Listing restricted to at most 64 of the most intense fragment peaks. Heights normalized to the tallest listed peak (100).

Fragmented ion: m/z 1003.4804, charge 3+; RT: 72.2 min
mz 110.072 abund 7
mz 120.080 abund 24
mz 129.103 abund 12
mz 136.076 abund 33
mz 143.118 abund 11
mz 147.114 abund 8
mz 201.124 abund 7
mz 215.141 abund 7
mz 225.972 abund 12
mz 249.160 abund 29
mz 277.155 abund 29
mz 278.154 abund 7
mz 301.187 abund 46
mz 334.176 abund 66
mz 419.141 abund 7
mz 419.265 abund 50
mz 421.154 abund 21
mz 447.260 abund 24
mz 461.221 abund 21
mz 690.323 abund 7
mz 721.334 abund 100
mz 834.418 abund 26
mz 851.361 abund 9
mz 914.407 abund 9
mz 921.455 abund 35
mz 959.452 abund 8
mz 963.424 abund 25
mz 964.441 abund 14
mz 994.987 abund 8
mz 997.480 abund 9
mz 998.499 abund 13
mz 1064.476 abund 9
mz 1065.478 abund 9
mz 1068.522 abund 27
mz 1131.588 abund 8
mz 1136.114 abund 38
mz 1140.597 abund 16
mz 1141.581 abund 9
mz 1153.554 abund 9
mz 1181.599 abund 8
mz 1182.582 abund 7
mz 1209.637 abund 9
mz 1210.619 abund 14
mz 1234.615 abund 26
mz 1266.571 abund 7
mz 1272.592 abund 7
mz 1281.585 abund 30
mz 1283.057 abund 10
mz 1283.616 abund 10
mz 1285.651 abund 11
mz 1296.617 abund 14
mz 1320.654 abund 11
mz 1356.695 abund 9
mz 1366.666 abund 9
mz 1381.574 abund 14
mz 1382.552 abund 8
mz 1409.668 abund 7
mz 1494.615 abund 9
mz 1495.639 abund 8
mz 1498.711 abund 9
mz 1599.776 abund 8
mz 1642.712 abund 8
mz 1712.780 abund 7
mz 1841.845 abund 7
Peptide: YLGIPGDKEYC[+57.0215]ITSDDLFSLPYC[+57.0215]PGK 90%
Molecular formula: C136H202N30O43S2
Calculated mass: 3007.3983 Da
Backbone bonds with an ion: 14 of 25
Neutral mass: 3007.419 Da
Stretches of unproven order: Y1-L2, P5-I12, S14-D15, P21-Y22, P24-G25
Marked peaks: 120.080 imm. F | 129.103 y1-H2O | 136.076 imm. Y | 147.114 y1 | 201.124 internal SL | 215.141 internal IT | 249.160 a2 | 277.155 b2 | 301.187 y3 | 334.176 b3 | 419.141 internal TSDD | 419.265 a4 | 421.154 internal PYC[+57.0215] | 447.260 b4 | 461.221 y4 | 721.334 y6 | 834.418 y7 | 914.407 b16²⁺ | 921.455 y8 | 997.480 p-H2O³⁺ | 1068.522 y9 | 1181.599 y10 | 1272.592 y22-H2O²⁺ | 1281.585 y22²⁺ | 1409.668 b12 | 1498.711 y13 | 1712.780 b15

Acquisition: The sample derives from Scophthalmus maximus. Recorded for this sample: material: liver lipid droplets; time: 48 hours post-injection; treatment: PBS injection (control). Proteins were digested with trypsin. Mass spectrometer: Q Exactive HF. Fragmentation method: HCD.